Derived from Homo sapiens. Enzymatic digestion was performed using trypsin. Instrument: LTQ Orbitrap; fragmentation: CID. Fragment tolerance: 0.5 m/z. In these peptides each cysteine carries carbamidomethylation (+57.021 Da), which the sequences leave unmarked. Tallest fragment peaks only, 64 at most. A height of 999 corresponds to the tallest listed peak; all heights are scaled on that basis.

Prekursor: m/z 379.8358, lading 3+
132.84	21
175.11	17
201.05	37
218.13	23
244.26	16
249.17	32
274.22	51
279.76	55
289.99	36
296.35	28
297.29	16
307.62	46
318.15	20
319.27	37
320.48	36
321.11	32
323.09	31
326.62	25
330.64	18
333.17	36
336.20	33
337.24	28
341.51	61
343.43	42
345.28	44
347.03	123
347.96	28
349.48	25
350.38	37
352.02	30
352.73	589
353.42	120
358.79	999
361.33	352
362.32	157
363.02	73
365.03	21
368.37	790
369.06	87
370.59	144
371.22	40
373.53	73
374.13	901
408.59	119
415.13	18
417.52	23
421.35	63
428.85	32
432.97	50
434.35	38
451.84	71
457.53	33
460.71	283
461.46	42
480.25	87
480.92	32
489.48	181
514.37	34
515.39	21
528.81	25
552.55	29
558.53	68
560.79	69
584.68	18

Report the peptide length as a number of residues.
Residue count: 9.

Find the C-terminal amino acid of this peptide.
R, that is, arginine.

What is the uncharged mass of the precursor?
Evaluating 3 × (m/z − 1.00728) gives 1136.486 Da.

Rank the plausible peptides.
CGSQM(ox)HFVR (high, 99%)

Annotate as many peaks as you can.
b(2) at 218.13, y(2) at 274.22, y(5)^2 at 353.42, p-H2O^3 at 374.13, y(3) at 421.35, y(7)^2 at 460.71, y(8)-H2O^2 at 480.25, y(8)^2 at 489.48

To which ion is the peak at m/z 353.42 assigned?
Identity of m/z 353.42: y(5)^2 - the last 5 residues (MHFVR), charge 2+.

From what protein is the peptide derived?
Glucose-6-phosphate 1-dehydrogenase (G6PD, P11413), residues 446 to 454.